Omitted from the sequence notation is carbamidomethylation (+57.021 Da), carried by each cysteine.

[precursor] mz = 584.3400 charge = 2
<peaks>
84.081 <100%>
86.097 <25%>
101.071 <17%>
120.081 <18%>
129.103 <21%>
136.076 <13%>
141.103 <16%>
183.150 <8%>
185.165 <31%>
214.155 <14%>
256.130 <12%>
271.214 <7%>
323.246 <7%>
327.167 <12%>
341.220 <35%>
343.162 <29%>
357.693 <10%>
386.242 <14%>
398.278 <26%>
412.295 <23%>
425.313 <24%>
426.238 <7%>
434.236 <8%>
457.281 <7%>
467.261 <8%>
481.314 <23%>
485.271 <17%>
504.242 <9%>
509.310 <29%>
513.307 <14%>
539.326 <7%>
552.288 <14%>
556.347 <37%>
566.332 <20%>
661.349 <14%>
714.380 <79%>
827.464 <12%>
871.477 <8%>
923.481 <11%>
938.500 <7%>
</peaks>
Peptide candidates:
  LVQIPINNEK - 65%
Annotation: 84.081 [imm. K-NH3], 86.097 [imm. L/I], 101.071 [imm. Q], 129.103 [y1-H2O], 185.165 [a2], 341.220 [b3], 357.693 [y6^2], 504.242 [y4], 714.380 [y6], 827.464 [y7], 938.500 [y8-NH3]

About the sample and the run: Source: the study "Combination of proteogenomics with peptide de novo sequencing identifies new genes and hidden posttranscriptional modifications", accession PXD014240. Origin (species): Sordaria macrospora. Experimental condition: strain: R19027 (wild type); genotype: wild type; genome: PRJNA391581; material: mycelium; time: 7 days; medium: BMM liquid medium; method: trypsin digestion, pH 8. Cleavage enzyme: trypsin.